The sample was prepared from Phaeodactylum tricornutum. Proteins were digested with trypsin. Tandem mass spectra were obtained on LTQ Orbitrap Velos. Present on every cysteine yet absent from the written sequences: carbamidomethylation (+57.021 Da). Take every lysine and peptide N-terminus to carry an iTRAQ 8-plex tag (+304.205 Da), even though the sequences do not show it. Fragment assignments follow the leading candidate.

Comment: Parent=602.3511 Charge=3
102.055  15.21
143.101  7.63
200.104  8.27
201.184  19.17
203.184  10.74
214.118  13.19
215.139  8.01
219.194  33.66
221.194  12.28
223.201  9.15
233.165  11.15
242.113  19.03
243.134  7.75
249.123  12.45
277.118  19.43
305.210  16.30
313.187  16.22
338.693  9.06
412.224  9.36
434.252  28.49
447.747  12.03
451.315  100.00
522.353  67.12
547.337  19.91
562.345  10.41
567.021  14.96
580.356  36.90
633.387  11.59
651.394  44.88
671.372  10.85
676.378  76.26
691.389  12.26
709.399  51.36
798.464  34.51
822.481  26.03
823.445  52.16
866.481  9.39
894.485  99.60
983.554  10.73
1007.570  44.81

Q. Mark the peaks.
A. [(451.32, "y1 +K"), (522.35, "y2 +A"), (651.39, "y3 +E"), (798.46, "y4 +F"), (434.25, "b1 +E"), (547.34, "b2 +I"), (676.38, "b3 +E"), (823.45, "b4 +F"), (894.49, "b5 +A"), (1007.57, "b6 +L"), (633.39, "y3-H2O"), (215.14, "internal-IE-CO"), (243.13, "internal-IE"), (249.12, "internal-EF-CO"), (277.12, "internal-EF"), (102.06, "imm(E)"), (305.21, "tag ion")]

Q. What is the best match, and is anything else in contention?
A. EIEFALFEAK (0.99)

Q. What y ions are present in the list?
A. y1, y2, y3 and y4.